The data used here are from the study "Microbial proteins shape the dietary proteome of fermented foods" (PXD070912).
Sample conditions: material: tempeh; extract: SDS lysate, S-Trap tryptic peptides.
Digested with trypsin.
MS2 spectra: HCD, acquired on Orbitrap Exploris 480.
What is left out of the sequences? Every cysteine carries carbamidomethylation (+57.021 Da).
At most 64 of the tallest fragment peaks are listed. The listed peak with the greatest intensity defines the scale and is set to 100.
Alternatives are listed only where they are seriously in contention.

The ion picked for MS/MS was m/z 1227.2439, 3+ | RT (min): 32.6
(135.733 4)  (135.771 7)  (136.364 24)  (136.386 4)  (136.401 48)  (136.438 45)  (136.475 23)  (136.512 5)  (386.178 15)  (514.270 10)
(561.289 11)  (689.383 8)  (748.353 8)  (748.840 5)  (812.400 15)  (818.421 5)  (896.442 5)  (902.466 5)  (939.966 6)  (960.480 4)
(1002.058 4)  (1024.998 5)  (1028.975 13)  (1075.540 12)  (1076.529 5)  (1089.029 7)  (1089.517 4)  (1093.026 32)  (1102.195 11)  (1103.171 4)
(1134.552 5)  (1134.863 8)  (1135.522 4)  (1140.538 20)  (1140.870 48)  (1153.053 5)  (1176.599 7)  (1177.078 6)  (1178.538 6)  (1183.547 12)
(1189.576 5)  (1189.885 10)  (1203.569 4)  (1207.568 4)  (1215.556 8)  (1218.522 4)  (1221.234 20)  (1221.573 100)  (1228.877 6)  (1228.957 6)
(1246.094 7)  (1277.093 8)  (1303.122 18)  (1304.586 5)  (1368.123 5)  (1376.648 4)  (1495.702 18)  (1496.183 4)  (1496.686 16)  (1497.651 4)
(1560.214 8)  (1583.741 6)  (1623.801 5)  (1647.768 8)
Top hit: NRDKPAQQEQGQDKPAQQEQGQDEQEKGKDEL, 0.90
Elemental formula: C148H239N49O61; Theoretical neutral mass: 3678.7106 Da; Precursor error: -0.2 ppm; Measured neutral mass: 3678.710 Da
Peaks accounted for: 386.178 b3 | 514.270 b4 | 561.289 y5 | 689.383 y6 | 748.353 b13++ | 812.400 b14++ | 818.421 y7 | 896.442 b16++ | 960.480 b17++ | 1028.975 y18++ | 1075.540 y9 | 1089.029 b19++ | 1093.026 y19++ | 1153.053 b20++ | 1178.538 b10-NH3 | 1221.234 parent-H2O+++ | 1221.573 parent-NH3+++ | 1303.122 b23++ | 1495.702 b13 | 1496.183 b26++ | 1560.214 b27++ | 1583.741 y28++ | 1623.801 b14 | 1647.768 y29++